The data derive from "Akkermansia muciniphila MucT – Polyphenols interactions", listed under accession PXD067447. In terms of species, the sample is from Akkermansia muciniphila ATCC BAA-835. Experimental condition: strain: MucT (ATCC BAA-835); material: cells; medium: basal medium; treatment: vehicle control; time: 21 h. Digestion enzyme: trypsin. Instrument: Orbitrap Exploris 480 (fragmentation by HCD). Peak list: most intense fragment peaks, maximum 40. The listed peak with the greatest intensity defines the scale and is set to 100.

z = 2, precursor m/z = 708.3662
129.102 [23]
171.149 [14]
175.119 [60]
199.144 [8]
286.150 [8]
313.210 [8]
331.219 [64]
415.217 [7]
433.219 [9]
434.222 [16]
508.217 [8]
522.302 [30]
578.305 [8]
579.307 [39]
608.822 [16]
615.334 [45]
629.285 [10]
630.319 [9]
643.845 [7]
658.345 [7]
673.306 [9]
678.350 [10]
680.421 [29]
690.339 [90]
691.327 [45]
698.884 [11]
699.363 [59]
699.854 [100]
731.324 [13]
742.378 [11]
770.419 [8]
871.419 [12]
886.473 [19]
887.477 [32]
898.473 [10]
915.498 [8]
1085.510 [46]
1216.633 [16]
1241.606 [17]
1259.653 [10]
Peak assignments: y1 (175.12), y2-H2O (313.21), y2 (331.22), y8²⁺ (522.30), y9-NH3²⁺ (578.31), y10²⁺ (615.33), b6 (629.29), precursor-H2O²⁺ (699.36), precursor-NH3²⁺ (699.85), b7 (742.38), y6-NH3 (770.42), b8 (871.42), y7-NH3 (898.47), y7 (915.50), b10 (1085.51), b11 (1241.61)
Rank 1: GEGEKQIEVDRR
Chance of being right: 99%
Mods: none
Chemical formula: C57H98N20O22
Monoisotopic mass: 1414.7165 Da
Share of listed intensity explained: 52%
Bond coverage: 8 of 11
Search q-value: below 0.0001
Source protein: GTPase HflX (hflX, B2UPE7)
Position in protein: 168-179
Observed mass: 1414.718 Da
Order taken from the database: G1-E2, G3-E4, V9-D10